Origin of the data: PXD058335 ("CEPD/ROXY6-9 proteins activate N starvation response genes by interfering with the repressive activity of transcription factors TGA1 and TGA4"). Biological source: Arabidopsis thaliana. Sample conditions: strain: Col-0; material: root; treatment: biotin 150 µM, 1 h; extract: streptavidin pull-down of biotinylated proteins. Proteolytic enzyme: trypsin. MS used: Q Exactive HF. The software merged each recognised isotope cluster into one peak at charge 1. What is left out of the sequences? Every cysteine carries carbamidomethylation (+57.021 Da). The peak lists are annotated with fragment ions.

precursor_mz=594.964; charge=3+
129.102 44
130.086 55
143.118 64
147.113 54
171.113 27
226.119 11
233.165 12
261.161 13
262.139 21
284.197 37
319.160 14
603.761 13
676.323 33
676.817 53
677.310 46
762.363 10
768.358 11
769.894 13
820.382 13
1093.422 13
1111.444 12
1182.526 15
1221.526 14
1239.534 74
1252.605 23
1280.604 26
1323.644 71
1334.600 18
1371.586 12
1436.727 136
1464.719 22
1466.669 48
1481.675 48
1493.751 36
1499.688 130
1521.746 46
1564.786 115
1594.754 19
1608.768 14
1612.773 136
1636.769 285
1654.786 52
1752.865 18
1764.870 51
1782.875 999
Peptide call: unassigned
Precursor neutral mass: 1781.870 Da